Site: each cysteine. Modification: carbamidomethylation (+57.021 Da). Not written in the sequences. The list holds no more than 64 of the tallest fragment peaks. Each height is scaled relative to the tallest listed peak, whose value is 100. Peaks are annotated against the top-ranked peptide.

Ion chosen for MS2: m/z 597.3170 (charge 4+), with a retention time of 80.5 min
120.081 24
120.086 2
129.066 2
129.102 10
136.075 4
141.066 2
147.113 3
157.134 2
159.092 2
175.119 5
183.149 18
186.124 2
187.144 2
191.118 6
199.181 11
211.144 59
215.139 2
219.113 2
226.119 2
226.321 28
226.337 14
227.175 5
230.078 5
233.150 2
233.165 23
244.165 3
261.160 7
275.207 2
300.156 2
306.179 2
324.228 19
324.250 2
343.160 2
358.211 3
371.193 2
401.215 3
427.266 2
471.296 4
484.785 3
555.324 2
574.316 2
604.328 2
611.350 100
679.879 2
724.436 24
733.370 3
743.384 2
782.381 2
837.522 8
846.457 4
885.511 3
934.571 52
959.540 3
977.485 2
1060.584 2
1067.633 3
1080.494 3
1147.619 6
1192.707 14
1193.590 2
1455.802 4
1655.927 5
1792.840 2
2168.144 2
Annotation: 129.102 (y1-H2O), 147.113 (y1), 275.207 (y2), 427.266 (b4), 555.324 (b5), 574.316 (y10 2+), 604.328 (y5), 733.370 (y6), 846.457 (y7), 959.540 (y8), 1060.584 (y9), 1147.619 (y10)
Candidate: ANKLQNELDNVSTLLEEAEKK, probability 0.90
Modifications: none
Molecular formula: C101H172N28O38
Monoisotopic mass: 2385.2387 Da
Precursor mass error: +0.1 ppm
Share of listed intensity explained: 8%
Bond coverage: 10 of 20
Protein's organism: Rattus norvegicus
Precursor neutral mass: 2385.239 Da
Order not shown by the fragments: A1-L4, N6-V11, E17-E19
Probable co-eluting peptide: FIPLIPIPER/2 at m/z 597.87, with 175.119 (y1), 261.160 (b2), 358.211 (b3), 401.215 (y3), 471.296 (b4), 611.350 (y5), 724.436 (y6), 837.522 (y7), 934.571 (y8)

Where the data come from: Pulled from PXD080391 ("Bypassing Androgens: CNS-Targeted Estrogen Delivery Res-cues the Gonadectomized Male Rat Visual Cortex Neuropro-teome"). The sample analysed here came from Rattus norvegicus. Sample conditions: strain: Brown Norway; material: visual cortex; treatment: orchiectomy. Protease for the digest: trypsin. Acquisition instrument: Orbitrap Exploris 480.